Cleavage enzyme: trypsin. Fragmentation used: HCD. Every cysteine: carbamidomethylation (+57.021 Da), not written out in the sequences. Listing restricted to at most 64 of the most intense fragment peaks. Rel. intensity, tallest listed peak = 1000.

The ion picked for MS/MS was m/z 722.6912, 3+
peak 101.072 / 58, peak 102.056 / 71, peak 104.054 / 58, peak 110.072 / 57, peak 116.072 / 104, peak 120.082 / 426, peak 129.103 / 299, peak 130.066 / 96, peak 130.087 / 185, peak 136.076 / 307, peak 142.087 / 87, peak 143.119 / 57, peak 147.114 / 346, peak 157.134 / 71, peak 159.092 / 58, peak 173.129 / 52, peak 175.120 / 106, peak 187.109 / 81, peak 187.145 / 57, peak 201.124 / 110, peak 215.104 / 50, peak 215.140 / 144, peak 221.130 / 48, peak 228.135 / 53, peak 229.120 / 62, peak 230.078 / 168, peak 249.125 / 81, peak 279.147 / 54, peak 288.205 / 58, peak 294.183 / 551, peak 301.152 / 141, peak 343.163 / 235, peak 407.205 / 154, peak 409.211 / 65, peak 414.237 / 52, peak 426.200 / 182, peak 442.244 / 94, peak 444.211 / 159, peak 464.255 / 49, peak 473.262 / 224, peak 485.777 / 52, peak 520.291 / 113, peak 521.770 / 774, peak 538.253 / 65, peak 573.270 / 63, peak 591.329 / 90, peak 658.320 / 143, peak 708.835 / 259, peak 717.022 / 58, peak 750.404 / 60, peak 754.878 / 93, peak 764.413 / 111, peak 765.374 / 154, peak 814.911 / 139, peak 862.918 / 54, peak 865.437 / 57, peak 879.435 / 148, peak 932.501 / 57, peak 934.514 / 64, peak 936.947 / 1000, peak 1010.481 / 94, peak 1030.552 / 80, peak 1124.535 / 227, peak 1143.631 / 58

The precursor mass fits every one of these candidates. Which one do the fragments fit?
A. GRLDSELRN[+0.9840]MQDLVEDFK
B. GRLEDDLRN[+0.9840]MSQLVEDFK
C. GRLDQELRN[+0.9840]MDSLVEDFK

GRLDSELRN[+0.9840]MQDLVEDFK, listed as A. The counts of b and y ions that match are 19 for A, 11 for B and 13 for C.

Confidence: 0.98
Marked peaks:
- immonium Q, 101.072
- immonium E, 102.056
- immonium M, 104.054
- immonium F, 120.082
- y1-H2O, 129.103
- y1-NH3, 130.087
- y1, 147.114
- LD-CO internal, 201.124
- LD internal, 229.120
- y2, 294.183
- y3, 409.211
- b4, 442.244
- b8²⁺, 464.255
- b9²⁺, 521.770
- y4, 538.253
- b6, 658.320
- b12²⁺, 708.835
- prec-NH3³⁺, 717.022
- y6, 750.404
- y12²⁺, 754.878
- b13²⁺, 765.374
- b14²⁺, 814.911
- y14²⁺, 862.918
- y7, 865.437
- b15²⁺, 879.435
- b16²⁺, 936.947
- b17²⁺, 1010.481
- y9, 1124.535